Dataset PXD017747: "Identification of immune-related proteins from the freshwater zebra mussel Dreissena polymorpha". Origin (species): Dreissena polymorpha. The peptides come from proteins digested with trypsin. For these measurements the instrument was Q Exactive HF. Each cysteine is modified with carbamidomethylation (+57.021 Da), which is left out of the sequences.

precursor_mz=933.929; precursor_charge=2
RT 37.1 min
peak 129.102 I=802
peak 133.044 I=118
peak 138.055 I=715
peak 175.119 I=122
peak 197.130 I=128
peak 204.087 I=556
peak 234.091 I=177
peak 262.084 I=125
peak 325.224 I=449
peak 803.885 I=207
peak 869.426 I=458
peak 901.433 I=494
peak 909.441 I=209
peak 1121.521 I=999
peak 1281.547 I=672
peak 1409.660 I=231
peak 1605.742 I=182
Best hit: CTPVKCPDASYIENGR (confidence 90%)
Modifications: only the fixed ones; Elemental formula: C77H123N23O27S2; Theoretical neutral mass: 1865.8400 Da; Bond coverage: 6 of 15; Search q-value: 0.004; Protein match: Sushi, von Willebrand factor type A, EGF and pentraxin domain-containing protein 1 (DPMN_153624, A0A9D4J685); Species: Dreissena polymorpha; Neutral mass: 1865.843 Da
Peak annotations: y1 = 175.119 | y8 = 909.441 | y10 = 1121.521 | y11 = 1281.547 | y12 = 1409.660 | y14 = 1605.742 | b2 = 262.084 | a1 = 133.044 | a2 = 234.091 | internal-PV = 197.130 | internal-PVK = 325.224